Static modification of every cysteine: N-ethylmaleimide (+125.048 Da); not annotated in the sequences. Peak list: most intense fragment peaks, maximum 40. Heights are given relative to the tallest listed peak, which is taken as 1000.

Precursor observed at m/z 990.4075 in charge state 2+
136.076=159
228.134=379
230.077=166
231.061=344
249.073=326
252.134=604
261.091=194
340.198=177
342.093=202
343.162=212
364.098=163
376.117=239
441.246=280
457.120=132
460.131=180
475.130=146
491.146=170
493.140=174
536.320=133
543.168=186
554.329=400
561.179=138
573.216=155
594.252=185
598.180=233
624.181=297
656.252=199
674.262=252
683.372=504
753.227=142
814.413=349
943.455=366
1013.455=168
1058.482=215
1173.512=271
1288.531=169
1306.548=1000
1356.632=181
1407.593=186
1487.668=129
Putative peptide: INDDDTPK(gg)TLEMEDDD
Estimated confidence: firm
Next best: nothing close
Modifications: a diglycine remnant of ubiquitin on K8 | Monoisotopic mass: 1978.7950 Da | Precursor mass error: +2.8 ppm | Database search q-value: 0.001 | Source protein: Small ubiquitin-related modifier (smo-1, P55853) | Species: Caenorhabditis elegans | Peptide ends: one end was not made by the enzyme | Residues the ladder does not order: I1-N2, P7-K8, T9-L10
Peaks accounted for: y10+ 1306.548, internal PK(gg)TLE 683.372, internal PK(gg)TL 554.329, b2+ 228.134, internal PK(gg)TLEM 814.413, y2-H2O+ 231.061, y2+ 249.073, y5+ 624.181, internal TPK(gg) 441.246, b6+ 674.262, internal MED 376.117, b3+ 343.162, b6-H2O+ 656.252, internal EM 261.091, y11+ 1407.593, b11+ 1356.632, internal NDDD 460.131, internal PK(gg) 340.198, y4+ 493.140, internal MEDD 491.146, y10-H2O+ 1288.531, b8+ 1013.455, internal ND 230.077, y3+ 364.098, b5+ 573.216, y4-H2O+ 475.130, y6+ 753.227, b12+ 1487.668

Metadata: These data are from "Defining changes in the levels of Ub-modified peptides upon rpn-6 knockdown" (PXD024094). The origin of the sample is Caenorhabditis elegans. Experimental condition: material: whole worms; genotype: wild type; time: day 5 of adulthood; extract: diGly (K-ε-GG) peptide enrichment; treatment: rpn-6 RNAi. Protein digestion was performed with trypsin. Tandem mass spectra were obtained on Q Exactive HF by means of HCD fragmentation.